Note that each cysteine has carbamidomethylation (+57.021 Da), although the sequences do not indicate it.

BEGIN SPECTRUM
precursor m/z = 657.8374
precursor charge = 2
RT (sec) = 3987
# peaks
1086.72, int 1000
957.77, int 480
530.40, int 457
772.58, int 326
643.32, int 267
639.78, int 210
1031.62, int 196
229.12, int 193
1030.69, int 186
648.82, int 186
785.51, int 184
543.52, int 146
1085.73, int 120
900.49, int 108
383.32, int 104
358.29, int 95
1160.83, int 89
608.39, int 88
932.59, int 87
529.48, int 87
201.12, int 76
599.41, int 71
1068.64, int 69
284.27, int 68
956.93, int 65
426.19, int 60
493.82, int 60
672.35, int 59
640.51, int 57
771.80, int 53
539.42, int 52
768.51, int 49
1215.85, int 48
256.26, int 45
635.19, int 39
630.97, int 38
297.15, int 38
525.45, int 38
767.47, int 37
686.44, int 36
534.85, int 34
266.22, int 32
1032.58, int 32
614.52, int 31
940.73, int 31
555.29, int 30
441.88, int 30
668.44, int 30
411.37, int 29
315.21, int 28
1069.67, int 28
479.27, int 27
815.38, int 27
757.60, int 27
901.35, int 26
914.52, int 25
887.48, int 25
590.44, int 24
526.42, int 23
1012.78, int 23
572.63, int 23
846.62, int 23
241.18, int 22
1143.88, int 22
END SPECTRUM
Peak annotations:
284.27,y2
383.32,y3
530.40,y4
643.32,y5
772.58,y6
900.49,y7
957.77,y8
1086.72,y9
1215.85,y10
608.39,y10++
229.12,b2
358.29,b3
672.35,b6
785.51,b7
932.59,b8
1031.62,b9
1160.83,b10
266.22,y2-H2O
1068.64,y9-H2O
525.45,b5-H2O
767.47,b7-H2O
768.51,b7-NH3
914.52,b8-H2O
648.82,prec-H2O++
901.35,y7 isotope
1032.58,b9 isotope
ID: VEEGQEIFVEK[Label:13C(6)15N(2)]
Est. probability: 0.99
PTMs: a heavy SILAC label on K11 | Molecular formula: C52[13C]6H91N11[15N]2O21 | Precursor error: +0.6 ppm | Cleavages seen: 10 of 10 | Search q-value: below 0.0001 | Source protein: Large ribosomal subunit protein bL21 (rplU, A6QHI9) | Location: 14-24 | Organism: Staphylococcus aureus | Precursor neutral mass: 1313.660 Da

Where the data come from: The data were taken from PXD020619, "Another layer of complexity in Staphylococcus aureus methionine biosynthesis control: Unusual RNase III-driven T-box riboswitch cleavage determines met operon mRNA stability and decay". Sample: Staphylococcus aureus subsp. aureus str. Newman. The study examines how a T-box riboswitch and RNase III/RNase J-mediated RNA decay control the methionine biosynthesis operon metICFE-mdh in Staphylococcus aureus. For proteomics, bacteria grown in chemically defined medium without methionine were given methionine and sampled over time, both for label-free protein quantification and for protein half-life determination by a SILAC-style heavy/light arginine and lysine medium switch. The sample was digested using trypsin. Fragment ions were generated by CID. Fragments were measured at unit resolution, so match them within 0.5 m/z.